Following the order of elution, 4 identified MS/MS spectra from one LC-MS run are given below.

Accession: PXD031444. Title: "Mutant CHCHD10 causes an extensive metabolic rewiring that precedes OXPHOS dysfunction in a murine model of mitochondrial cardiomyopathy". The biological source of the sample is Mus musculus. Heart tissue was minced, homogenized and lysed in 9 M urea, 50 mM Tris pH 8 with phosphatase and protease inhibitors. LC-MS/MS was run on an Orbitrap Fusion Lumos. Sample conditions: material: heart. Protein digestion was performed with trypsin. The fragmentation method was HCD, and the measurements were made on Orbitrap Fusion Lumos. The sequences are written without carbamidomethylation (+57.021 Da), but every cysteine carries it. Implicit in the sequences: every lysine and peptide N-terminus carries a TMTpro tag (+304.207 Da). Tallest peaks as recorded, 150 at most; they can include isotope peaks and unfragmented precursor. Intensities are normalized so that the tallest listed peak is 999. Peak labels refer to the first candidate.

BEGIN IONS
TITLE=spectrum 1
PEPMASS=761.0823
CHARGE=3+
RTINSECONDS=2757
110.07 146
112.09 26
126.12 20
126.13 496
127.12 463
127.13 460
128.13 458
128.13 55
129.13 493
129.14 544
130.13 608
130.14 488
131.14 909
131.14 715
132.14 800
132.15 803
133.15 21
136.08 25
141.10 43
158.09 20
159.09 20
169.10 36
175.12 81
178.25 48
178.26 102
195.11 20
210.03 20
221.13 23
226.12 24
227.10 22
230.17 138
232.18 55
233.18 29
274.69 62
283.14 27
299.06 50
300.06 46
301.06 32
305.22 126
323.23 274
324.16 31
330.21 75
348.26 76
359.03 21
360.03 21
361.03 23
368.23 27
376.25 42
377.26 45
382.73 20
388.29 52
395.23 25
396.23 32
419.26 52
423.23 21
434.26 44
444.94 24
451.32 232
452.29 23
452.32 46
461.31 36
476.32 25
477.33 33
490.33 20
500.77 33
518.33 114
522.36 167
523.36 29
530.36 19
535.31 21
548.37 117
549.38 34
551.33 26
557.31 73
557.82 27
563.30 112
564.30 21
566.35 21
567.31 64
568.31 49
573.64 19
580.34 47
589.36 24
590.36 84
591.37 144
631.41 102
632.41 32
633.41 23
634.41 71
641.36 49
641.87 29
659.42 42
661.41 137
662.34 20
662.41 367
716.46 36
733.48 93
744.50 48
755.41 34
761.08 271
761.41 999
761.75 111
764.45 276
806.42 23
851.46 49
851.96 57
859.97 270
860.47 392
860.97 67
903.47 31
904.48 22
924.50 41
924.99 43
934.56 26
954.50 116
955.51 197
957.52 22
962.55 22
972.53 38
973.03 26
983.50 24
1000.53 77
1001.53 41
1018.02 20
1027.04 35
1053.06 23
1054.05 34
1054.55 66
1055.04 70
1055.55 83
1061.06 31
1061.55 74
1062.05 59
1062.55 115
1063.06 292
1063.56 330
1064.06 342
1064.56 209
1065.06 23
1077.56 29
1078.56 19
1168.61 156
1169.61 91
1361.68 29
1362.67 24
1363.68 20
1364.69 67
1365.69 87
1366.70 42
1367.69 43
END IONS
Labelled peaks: [(131.14, "reporter ion"), (132.15, "reporter ion"), (132.14, "reporter ion"), (131.14, "reporter ion"), (130.13, "reporter ion"), (129.14, "reporter ion"), (126.13, "reporter ion"), (129.13, "reporter ion"), (130.14, "reporter ion"), (127.12, "reporter ion"), (127.13, "reporter ion"), (128.13, "reporter ion"), (860.47, "y17 2+ isotope"), (761.08, "precursor 3+"), (859.97, "y17 2+"), (1168.61, "y12"), (305.22, "whole tag"), (563.30, "b2"), (1169.61, "y12 isotope"), (175.12, "y1"), (1000.53, "y10"), (557.31, "b7 2+"), (860.97, "y17 2+ 2nd isotope"), (851.96, "y17-NH3 2+ isotope"), (128.13, "reporter ion"), (641.36, "b9 2+"), (851.46, "y17-NH3 2+"), (434.26, "b1"), (1001.53, "y10 isotope"), (924.50, "y18 2+"), (972.53, "b17 2+"), (755.41, "precursor-NH3 3+"), (500.77, "y10 2+"), (903.47, "y9"), (641.87, "b9 2+ isotope"), (557.82, "b7 2+ isotope"), (112.09, "R-NH3 immonium"), (973.03, "b17 2+ isotope"), (136.08, "Y immonium"), (983.50, "y10-NH3"), (806.42, "y8"), (957.52, "b6"), (904.48, "y9 isotope"), (564.30, "b2 isotope"), (535.31, "a2"), (133.15, "reporter ion"), (126.12, "reporter ion"), (158.09, "y1-NH3")]
Peptide: EEPPSLRPAPPPISGGGYR [99%]
Modifications: only the fixed ones
Elemental formula: C96[13C]7H162N26[15N]2O30
Cleavages seen: 9 of 18
Taxon: Mus musculus
Order not fixed by the main ion series: P3-L6, P8-A9, P12-G17

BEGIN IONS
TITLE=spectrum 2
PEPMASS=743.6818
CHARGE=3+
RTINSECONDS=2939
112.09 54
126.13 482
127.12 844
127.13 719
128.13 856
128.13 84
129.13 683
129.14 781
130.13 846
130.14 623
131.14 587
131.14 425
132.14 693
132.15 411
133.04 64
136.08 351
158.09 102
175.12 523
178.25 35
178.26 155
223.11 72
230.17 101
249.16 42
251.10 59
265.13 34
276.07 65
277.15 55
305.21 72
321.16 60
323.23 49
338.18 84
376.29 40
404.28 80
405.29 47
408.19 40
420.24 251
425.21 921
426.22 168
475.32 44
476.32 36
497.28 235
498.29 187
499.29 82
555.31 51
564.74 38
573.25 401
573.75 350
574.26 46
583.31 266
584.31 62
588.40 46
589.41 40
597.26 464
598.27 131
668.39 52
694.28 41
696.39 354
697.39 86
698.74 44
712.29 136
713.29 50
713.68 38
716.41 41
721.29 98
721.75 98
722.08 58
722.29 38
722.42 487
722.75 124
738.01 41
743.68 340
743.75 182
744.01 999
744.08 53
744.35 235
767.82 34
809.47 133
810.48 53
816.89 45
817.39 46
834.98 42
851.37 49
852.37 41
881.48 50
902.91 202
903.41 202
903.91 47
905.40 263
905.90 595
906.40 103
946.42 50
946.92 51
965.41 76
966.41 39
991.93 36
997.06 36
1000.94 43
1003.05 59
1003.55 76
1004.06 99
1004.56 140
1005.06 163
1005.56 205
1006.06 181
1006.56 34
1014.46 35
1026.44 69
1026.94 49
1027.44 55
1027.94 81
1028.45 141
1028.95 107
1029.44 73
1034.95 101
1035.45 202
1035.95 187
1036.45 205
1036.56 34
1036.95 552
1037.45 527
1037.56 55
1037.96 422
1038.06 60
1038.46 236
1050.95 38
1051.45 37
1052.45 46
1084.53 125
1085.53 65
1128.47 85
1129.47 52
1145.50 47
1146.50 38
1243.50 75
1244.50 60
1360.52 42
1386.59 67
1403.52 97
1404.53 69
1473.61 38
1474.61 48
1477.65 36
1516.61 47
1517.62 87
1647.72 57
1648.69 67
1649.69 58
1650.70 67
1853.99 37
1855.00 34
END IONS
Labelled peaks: [(425.21, "y3"), (128.13, "reporter ion"), (130.13, "reporter ion"), (127.12, "reporter ion"), (129.14, "reporter ion"), (127.13, "reporter ion"), (132.14, "reporter ion"), (129.13, "reporter ion"), (130.14, "reporter ion"), (131.14, "reporter ion"), (175.12, "y1"), (126.13, "reporter ion"), (597.26, "y5"), (131.14, "reporter ion"), (132.15, "reporter ion"), (573.25, "y9 2+"), (696.39, "b3"), (136.08, "Y immonium"), (573.75, "y9 2+ isotope"), (743.68, "precursor 3+"), (583.31, "b2"), (905.40, "y14 2+"), (420.24, "b1"), (903.41, "b12 2+ isotope"), (902.91, "b12 2+"), (426.22, "y3 isotope"), (712.29, "y6"), (809.47, "b4"), (598.27, "y5 isotope"), (1084.53, "b6"), (158.09, "y1-NH3"), (1403.52, "y11-NH3"), (697.39, "b3 isotope"), (1128.47, "y9-NH3"), (338.18, "y2"), (128.13, "reporter ion"), (965.41, "y8-NH3"), (1243.50, "y10-NH3"), (223.11, "internal SY-CO"), (305.21, "whole tag"), (1404.53, "y11-NH3 isotope"), (276.07, "internal CD"), (1085.53, "b6 isotope"), (133.04, "C(cam) immonium"), (584.31, "b2 isotope"), (1244.50, "y10-NH3 isotope"), (321.16, "y2-NH3"), (251.10, "internal SY"), (277.15, "internal YL"), (112.09, "R-NH3 immonium"), (810.48, "b4 isotope"), (668.39, "a3"), (1129.47, "y9-NH3 isotope"), (946.92, "b13 2+ isotope"), (555.31, "a2"), (946.42, "b13 2+"), (713.29, "y6 isotope"), (851.37, "y7-NH3"), (903.91, "b12 2+ 2nd isotope"), (1516.61, "y12-NH3"), (1145.50, "y9"), (817.39, "b10 2+ isotope"), (574.26, "y9 2+ 2nd isotope"), (816.89, "b10 2+"), (249.16, "internal YL-CO"), (694.28, "y6-H2O"), (852.37, "y7-NH3 isotope"), (738.01, "precursor-NH3 3+"), (408.19, "y3-NH3"), (966.41, "y8-NH3 isotope"), (564.74, "y9-NH3 2+"), (1146.50, "y9 isotope")]
Peptide: DYLLCDYNRDGDSYR [99%]
Modifications: only the fixed ones
Elemental formula: C89[13C]7H142N24[15N]2O33S
Cleavages seen: 10 of 14
Order not fixed by the main ion series: C5-D6, Y7-R9, G11-D12

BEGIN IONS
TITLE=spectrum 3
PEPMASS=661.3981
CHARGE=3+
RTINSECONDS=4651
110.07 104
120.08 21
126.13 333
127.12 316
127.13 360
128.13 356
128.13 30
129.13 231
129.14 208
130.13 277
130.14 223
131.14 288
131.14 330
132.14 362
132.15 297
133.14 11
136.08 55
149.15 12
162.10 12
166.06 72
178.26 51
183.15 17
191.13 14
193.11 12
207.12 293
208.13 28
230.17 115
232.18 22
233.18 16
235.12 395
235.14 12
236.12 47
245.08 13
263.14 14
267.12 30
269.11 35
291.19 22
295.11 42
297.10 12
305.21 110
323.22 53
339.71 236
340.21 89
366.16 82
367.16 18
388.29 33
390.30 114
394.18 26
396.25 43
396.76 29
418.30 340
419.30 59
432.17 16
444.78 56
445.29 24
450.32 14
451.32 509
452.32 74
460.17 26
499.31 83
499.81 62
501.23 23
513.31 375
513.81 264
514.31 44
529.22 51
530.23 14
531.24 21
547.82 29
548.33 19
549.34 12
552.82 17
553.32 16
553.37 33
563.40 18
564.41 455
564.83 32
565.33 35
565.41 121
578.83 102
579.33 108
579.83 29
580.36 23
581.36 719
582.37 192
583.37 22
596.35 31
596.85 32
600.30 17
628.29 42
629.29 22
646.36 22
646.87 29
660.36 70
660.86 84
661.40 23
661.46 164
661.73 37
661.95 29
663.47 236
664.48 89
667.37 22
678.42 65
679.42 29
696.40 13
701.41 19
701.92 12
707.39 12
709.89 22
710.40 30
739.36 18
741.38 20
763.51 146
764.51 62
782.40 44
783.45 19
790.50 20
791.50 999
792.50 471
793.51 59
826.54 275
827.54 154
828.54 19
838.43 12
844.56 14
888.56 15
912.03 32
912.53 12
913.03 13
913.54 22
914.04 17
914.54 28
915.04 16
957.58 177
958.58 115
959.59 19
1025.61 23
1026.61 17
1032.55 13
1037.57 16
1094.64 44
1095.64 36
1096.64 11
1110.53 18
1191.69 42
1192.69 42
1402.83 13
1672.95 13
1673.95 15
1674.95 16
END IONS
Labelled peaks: [(791.50, "b4"), (581.36, "b2"), (451.32, "y1"), (792.50, "b4 isotope"), (564.41, "y2"), (235.12, "internal PH"), (513.31, "b6 2+"), (132.14, "reporter ion"), (127.13, "reporter ion"), (128.13, "reporter ion"), (418.30, "b1"), (126.13, "reporter ion"), (131.14, "reporter ion"), (127.12, "reporter ion"), (132.15, "reporter ion"), (207.12, "internal PH-CO"), (131.14, "reporter ion"), (130.13, "reporter ion"), (826.54, "y4"), (513.81, "b6 2+ isotope"), (663.47, "y3"), (129.13, "reporter ion"), (130.14, "reporter ion"), (129.14, "reporter ion"), (582.37, "b2 isotope"), (957.58, "y5"), (827.54, "y4 isotope"), (763.51, "a4"), (565.41, "y2 isotope"), (958.58, "y5 isotope"), (390.30, "a1"), (305.21, "whole tag"), (579.33, "b7 2+ isotope"), (110.07, "H immonium"), (578.83, "b7 2+"), (664.48, "y3 isotope"), (366.16, "internal PHM"), (452.32, "y1 isotope"), (678.42, "b3"), (764.51, "a4 isotope"), (793.51, "b4 2nd isotope"), (419.30, "b1 isotope"), (136.08, "Y immonium"), (529.22, "internal PHMY"), (236.12, "internal PH isotope"), (1094.64, "y6"), (514.31, "b6 2+ 2nd isotope"), (1191.69, "y7"), (628.29, "internal PHMYV"), (295.11, "internal MY"), (1192.69, "y7 isotope"), (661.73, "precursor 3+ isotope"), (1095.64, "y6 isotope"), (269.11, "internal HM"), (553.37, "a2"), (596.85, "y7 2+ isotope"), (596.35, "y7 2+"), (710.40, "b9 2+ isotope"), (128.13, "reporter ion"), (267.12, "internal MY-CO"), (679.42, "b3 isotope"), (579.83, "b7 2+ 2nd isotope"), (547.82, "y6 2+"), (208.13, "internal PH-CO isotope"), (394.18, "internal MYV"), (661.40, "precursor 3+"), (1025.61, "b6"), (629.29, "internal PHMYV isotope"), (709.89, "b9 2+"), (583.37, "b2 2nd isotope"), (531.24, "internal HMYV"), (741.38, "internal PHMYVI"), (701.41, "y9 2+"), (959.59, "y5 2nd isotope"), (828.54, "y4 2nd isotope"), (367.16, "internal PHM isotope"), (739.36, "internal PLPHMY"), (1026.61, "b6 isotope"), (432.17, "internal HMY"), (888.56, "b5"), (530.23, "internal PHMY isotope"), (263.14, "internal YV"), (701.92, "y9 2+ isotope"), (235.14, "internal YV-CO"), (1096.64, "y6 2nd isotope"), (133.14, "reporter ion")]
Peptide: IYPLPHMYVIK [99%]
Modifications: only the fixed ones
Elemental formula: C84[13C]14H154N16[15N]4O20S
Cleavages seen: 10 of 10
Taxon: Mus musculus
Order not fixed by the main ion series: none

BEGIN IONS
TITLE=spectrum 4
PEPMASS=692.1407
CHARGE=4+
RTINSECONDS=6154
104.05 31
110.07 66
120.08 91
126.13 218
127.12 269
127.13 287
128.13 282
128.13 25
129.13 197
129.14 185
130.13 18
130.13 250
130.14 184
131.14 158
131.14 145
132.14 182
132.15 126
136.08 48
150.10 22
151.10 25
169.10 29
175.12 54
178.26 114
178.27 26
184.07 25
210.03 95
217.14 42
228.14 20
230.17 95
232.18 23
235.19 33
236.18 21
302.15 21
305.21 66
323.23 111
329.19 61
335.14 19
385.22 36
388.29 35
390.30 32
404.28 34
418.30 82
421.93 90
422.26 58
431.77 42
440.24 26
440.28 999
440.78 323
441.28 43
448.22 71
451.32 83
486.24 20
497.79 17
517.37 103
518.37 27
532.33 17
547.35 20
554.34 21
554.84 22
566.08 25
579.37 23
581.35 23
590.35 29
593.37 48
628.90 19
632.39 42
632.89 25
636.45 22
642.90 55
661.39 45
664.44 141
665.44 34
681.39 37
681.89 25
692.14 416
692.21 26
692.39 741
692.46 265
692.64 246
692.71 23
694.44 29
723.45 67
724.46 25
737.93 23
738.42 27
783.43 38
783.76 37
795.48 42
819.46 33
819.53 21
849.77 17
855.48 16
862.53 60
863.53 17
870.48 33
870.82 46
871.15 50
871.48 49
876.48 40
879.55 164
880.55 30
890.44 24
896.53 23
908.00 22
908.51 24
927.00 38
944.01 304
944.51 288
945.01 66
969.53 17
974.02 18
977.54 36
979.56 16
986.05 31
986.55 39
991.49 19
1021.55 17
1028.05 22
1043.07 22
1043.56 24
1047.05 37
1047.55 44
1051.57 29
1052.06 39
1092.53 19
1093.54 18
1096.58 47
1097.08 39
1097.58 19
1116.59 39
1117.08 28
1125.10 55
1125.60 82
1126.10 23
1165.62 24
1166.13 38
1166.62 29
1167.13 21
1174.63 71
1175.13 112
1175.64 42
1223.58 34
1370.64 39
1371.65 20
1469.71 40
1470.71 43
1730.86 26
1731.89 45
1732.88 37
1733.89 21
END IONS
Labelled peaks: [(440.28, "y8 2+"), (692.39, "precursor 4+ isotope"), (692.14, "precursor 4+"), (440.78, "y8 2+ isotope"), (944.01, "b13 2+"), (944.51, "b13 2+ isotope"), (127.13, "reporter ion"), (128.13, "reporter ion"), (127.12, "reporter ion"), (130.13, "reporter ion"), (692.64, "precursor 4+ 2nd isotope"), (126.13, "reporter ion"), (129.13, "reporter ion"), (129.14, "reporter ion"), (130.14, "reporter ion"), (132.14, "reporter ion"), (879.55, "y8"), (131.14, "reporter ion"), (131.14, "reporter ion"), (664.44, "b3"), (132.15, "reporter ion"), (1175.13, "y20 2+ isotope"), (517.37, "b2"), (120.08, "F immonium"), (421.93, "y11 3+"), (1125.60, "y19 2+ isotope"), (418.30, "b1"), (1174.63, "y20 2+"), (305.21, "whole tag"), (945.01, "b13 2+ 2nd isotope"), (329.19, "y3"), (862.53, "y8-NH3"), (422.26, "y11 3+ isotope"), (1125.10, "y19 2+"), (175.12, "y1"), (136.08, "Y immonium"), (441.28, "y8 2+ 2nd isotope"), (795.48, "b4"), (431.77, "y8-NH3 2+"), (632.39, "y11 2+"), (1175.64, "y20 2+ 2nd isotope"), (876.48, "y15-NH3 2+"), (1116.59, "y19-NH3 2+"), (986.55, "y17 2+ isotope"), (1052.06, "y18 2+ isotope"), (783.43, "y20 3+"), (1166.13, "y20-NH3 2+"), (927.00, "y16-NH3 2+"), (681.39, "y12-NH3 2+"), (783.76, "y20 3+ isotope"), (385.22, "internal IDR"), (665.44, "b3 isotope"), (819.46, "y14-NH3 2+"), (390.30, "a1"), (104.05, "M immonium"), (986.05, "y17 2+"), (880.55, "y8 isotope"), (1051.57, "y18 2+"), (169.10, "internal PA"), (694.44, "y6-NH3"), (1117.08, "y19-NH3 2+ isotope"), (518.37, "b2 isotope"), (681.89, "y12-NH3 2+ isotope"), (632.89, "y11 2+ isotope"), (128.13, "reporter ion"), (1165.62, "y20-H2O 2+"), (737.93, "y13-NH3 2+"), (896.53, "b5"), (1126.10, "y19 2+ 2nd isotope"), (581.35, "y5-NH3"), (636.45, "a3"), (1028.05, "b15 2+"), (554.84, "y10 2+ isotope"), (554.34, "y10 2+"), (130.13, "reporter ion"), (863.53, "y8-NH3 isotope"), (497.79, "y9 2+"), (979.56, "b6-H2O")]
Peptide: IVFMTTNYIDRLDPALIRPGR [99%]
Modifications: only the fixed ones
Elemental formula: C119[13C]7H206N32[15N]2O33S
Cleavages seen: 12 of 20
Taxon: Mus musculus
Order not fixed by the main ion series: T6-D10, P14-A15, L16-R18, P19-G20